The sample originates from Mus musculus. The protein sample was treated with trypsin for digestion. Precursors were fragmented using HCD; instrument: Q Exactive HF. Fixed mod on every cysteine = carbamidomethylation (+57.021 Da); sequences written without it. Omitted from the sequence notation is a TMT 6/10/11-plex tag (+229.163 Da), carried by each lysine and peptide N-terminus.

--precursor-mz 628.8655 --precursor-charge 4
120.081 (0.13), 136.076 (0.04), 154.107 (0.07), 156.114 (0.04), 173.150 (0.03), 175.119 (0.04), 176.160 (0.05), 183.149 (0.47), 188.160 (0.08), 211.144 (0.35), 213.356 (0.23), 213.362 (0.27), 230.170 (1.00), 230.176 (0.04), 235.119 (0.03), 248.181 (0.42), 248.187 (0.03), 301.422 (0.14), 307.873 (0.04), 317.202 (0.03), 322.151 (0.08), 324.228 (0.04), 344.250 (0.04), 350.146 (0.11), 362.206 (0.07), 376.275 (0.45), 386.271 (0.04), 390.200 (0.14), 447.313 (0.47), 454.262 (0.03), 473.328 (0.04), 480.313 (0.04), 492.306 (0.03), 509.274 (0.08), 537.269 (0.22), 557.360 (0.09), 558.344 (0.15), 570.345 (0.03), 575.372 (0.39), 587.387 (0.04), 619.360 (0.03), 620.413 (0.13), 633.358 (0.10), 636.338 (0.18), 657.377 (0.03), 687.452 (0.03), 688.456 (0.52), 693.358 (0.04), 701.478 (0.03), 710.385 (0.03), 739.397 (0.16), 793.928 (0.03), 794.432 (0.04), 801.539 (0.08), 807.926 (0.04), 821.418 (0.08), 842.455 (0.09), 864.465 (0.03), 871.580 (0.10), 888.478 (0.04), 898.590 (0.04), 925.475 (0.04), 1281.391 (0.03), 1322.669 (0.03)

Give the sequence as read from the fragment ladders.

The precursor's neutral mass is 2511.433 Da, given m/z 628.8655 and charge 4+.

From a start of water plus a proton (19.018), the y ions read from the C-terminal end:
y1 376.275: +357.257 = K(+229.16)
y2 447.313: +71.038 = A
y3 575.372: +128.059 = Q
y4 688.456: +113.084 = L/I
y5 801.539: +113.083 = L/I
y6 898.590: +97.051 = P
Delta (MH+ - last y): 1613.85 = a stretch that the mass alone does not identify

b series read N-terminus first; origin at a proton (1.007):
b1 390.200: +389.193 = C(+57.02) with the terminal +229.16
b2 537.269: +147.069 = F
b3 636.338: +99.069 = V
b4 693.358: +57.020 = G
b5 821.418: +128.060 = Q

Across the two ladders, b 821.418 to the complement of y 898.590: 793.44 = a stretch that the mass alone does not identify

Reading, N- to C-terminus: CFVGQ<gap 793.44>PLLQAK (unresolved stretches are given as masses). Read L as L or I.

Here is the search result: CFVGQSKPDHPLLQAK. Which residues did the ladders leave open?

793.44 = SK[TMT6plex]PDH (calculated 793.429)
The whole peptide comes to 2511.424 Da, against 2511.433 measured.

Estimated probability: 0.99
Peak labels:
mz,ion
120.081,Imm-F
183.149,internal-PL-CO
211.144,internal-PL
230.170,intact tag
235.119,internal-HP
324.228,internal-PLL
350.146,internal-PDH
362.206,a1
376.275,y1
390.200,b1
447.313,y2
509.274,a2
537.269,b2
557.360,y3-H2O
558.344,y3-NH3
570.345,internal-KPD
575.372,y3
633.358,b7²⁺
636.338,b3
657.377,internal-SKPD
688.456,y4
693.358,b4
739.397,b9²⁺
801.539,y5
807.926,b10²⁺
821.418,b5
898.590,y6